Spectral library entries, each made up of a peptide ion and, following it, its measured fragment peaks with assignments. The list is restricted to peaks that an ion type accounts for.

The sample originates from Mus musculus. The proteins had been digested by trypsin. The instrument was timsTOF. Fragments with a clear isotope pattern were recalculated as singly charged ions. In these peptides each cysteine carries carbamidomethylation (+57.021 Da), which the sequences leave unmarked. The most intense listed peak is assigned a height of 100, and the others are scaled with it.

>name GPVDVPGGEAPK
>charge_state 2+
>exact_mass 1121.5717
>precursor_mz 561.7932
mass/charge,rel_int,Ion
84.045,12,imm. E-H2O
84.081,19,imm. K-NH3
88.040,2,imm. D
102.055,9,imm. E
127.087,30,a2
129.102,52,y1-H2O
130.086,11,y1-NH3
147.113,25,y1
155.081,57,b2
226.082,5,GGE-H2O internal
226.155,22,a3
244.093,14,GGE internal
244.165,15,y2
254.149,14,b3
311.170,5,VPGG internal
312.153,23,PVD internal
315.202,8,y3
369.177,29,b4
412.180,14,PGGEA internal
440.249,13,a5
450.234,5,b5-H2O
468.242,6,b5
558.288,4,y6
655.341,100,y7
754.405,8,y8
869.435,24,y9
968.503,5,y10
Estimated confidence: confident

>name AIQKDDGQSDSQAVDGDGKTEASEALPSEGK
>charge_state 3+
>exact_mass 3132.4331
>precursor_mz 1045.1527
mass/charge,rel_int,Ion
242.150,1,IQ internal
257.161,3,QK internal
296.125,3,PSE-H2O internal
313.186,9,b3
314.134,3,PSE internal
315.166,3,y3-H2O
333.176,5,y3
371.155,3,PSEG internal
389.167,1,TEAS internal
420.210,5,y4
441.283,1,b4
499.251,8,y5-H2O
517.262,100,y5
529.741,1,b10^2
556.308,6,b5
630.345,10,y6
671.336,9,b6
701.383,6,y7
702.354,9,y14^2
830.426,4,y8
856.413,4,b8
917.458,8,y9
930.949,2,y19^2
988.494,11,y10
1058.475,6,b10
1059.486,7,b10+i
1117.538,6,y11
1145.508,2,b11
1218.584,18,y12
1243.538,2,b25-H2O^2
1255.550,1,b12-H2O
1273.572,7,b12
1300.583,2,b26-NH3^2
1309.104,5,b26^2
1344.601,8,b13
1403.690,6,y14
1443.672,9,b14
1558.706,17,b15
1575.752,19,y16
1690.770,20,y17
1730.755,5,b17
1860.879,1,y19
2075.969,6,y21
2145.942,1,b21
2216.988,1,b22
2278.031,7,y23
2304.007,1,b23
2463.115,12,y25
2617.179,10,b26
2676.161,2,y27-NH3
2693.171,18,y27
2821.272,15,y28
2931.301,10,y29-H2O
2949.317,7,y29
Estimated confidence: confident